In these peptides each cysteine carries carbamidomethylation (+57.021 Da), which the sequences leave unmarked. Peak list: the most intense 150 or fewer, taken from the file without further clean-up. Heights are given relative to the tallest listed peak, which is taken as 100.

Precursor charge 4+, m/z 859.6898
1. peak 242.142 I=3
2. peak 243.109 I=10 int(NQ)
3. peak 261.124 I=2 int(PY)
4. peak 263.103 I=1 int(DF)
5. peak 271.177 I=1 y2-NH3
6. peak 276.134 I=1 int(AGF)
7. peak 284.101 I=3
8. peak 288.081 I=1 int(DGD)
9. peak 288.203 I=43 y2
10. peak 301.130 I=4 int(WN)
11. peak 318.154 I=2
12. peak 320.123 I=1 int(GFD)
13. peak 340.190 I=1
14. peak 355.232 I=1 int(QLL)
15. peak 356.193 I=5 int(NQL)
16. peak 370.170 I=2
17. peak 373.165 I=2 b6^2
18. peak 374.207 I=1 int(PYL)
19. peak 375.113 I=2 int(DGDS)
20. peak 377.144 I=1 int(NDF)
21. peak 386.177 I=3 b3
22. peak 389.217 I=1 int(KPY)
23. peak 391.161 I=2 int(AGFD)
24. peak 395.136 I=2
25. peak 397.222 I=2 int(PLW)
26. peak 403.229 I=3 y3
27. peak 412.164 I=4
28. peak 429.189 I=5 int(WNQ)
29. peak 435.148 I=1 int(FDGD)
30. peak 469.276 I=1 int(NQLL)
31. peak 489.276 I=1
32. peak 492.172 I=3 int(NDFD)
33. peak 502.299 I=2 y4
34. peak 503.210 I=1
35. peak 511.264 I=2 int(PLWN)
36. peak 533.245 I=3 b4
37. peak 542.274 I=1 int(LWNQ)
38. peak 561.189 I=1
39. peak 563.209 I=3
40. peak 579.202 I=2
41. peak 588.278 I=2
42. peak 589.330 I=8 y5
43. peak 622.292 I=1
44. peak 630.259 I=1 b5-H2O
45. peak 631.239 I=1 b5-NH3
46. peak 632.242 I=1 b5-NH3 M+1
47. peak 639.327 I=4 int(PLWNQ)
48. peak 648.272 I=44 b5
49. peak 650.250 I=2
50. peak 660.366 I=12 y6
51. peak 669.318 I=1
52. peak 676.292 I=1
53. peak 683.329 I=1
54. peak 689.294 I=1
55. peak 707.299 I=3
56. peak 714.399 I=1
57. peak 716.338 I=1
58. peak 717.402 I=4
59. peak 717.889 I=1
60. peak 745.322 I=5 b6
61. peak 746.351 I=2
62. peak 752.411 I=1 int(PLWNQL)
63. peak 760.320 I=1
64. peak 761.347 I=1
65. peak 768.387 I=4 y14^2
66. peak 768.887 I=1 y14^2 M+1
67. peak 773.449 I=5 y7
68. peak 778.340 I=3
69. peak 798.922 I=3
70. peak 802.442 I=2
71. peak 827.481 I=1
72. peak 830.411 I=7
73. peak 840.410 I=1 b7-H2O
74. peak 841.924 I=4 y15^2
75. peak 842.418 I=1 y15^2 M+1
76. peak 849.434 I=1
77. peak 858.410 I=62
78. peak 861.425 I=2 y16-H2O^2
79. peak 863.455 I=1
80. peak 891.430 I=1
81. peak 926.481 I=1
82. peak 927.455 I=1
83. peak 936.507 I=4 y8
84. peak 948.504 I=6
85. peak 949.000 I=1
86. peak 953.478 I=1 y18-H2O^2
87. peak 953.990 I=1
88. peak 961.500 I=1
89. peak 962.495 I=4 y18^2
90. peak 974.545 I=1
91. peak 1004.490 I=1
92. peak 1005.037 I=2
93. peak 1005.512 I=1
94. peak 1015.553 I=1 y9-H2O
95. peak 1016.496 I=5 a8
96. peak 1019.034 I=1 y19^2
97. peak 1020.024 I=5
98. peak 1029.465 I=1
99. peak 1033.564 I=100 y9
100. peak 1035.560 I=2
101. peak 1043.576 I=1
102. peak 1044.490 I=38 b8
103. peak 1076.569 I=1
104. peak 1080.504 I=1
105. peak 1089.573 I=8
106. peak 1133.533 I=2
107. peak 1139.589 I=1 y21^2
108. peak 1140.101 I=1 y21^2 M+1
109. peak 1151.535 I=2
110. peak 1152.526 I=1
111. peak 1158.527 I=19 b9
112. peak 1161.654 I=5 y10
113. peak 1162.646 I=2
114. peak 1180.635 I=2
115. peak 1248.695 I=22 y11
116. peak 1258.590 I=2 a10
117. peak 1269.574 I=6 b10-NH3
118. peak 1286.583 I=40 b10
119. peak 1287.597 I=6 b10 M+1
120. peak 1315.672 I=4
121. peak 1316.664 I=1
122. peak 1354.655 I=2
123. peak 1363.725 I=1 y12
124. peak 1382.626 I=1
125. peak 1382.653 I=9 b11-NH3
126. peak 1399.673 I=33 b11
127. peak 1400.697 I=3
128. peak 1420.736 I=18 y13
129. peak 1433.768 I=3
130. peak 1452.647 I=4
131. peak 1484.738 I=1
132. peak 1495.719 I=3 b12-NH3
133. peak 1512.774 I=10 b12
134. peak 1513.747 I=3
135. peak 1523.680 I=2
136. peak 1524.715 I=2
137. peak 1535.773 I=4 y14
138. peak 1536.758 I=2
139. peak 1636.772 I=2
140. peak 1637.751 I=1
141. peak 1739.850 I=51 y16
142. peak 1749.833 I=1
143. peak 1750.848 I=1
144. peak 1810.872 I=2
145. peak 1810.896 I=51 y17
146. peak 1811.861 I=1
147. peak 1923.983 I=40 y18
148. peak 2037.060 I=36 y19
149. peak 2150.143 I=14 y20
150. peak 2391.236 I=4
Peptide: RNDFDPLWNQLLIAGFDGDSKPYLASVDLR (secure)
Mass error: +1.2 ppm
Bond coverage: 25 of 29
Order not shown by the fragments: R1-D3, L7-W8, L29-R30
Likely co-fragmented peptide: FRAPEILFDPEIIGLEYPGVHQIVVDSINR, charge 4, m/z 859.97; its peaks: y4 489.276, y7 802.442, b7 827.481, b8 974.545, y9 1043.576, b9 1089.573, y10 1180.635, b11 1315.672

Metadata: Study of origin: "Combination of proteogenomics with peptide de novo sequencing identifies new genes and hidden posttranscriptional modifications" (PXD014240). Biological source: Sordaria macrospora. Enzymatic digestion was performed using trypsin.